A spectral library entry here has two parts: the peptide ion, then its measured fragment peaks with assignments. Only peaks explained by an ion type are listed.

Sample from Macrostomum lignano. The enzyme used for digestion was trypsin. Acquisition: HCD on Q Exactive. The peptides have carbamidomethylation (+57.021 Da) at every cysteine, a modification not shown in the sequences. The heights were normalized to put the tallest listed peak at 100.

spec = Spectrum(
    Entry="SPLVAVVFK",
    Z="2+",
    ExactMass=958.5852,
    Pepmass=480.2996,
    ms2=[
    (120.0811,100,"imm F"),
    (129.1024,32,"y1-H2O"),
    (130.0865,17,"y1-NH3"),
    (143.1180,12,"internal VA-CO"),
    (147.1128,27,"y1"),
    (157.0973,75,"a2"),
    (171.1130,16,"internal VA"),
    (183.1493,35,"internal PL-CO"),
    (185.0922,32,"b2"),
    (185.1648,15,"internal LV-CO"),
    (211.1447,18,"internal PL"),
    (213.1596,9,"internal LV"),
    (270.1814,30,"a3"),
    (280.1652,6,"b3-H2O"),
    (284.1970,14,"internal LVA"),
    (294.1812,47,"y2"),
    (298.1763,20,"b3"),
    (310.2116,6,"internal PLV"),
    (369.2493,12,"internal VAVV"),
    (381.2486,6,"internal PLVA"),
    (383.2654,12,"internal LVAV"),
    (393.2489,19,"y3"),
    (417.2486,6,"internal AVVF"),
    (436.7813,7,"y8²⁺"),
    (492.3168,8,"y4"),
    (563.3549,20,"y5"),
    (662.4236,19,"y6"),
    (775.5060,14,"y7")
]
)
Certainty: 0.99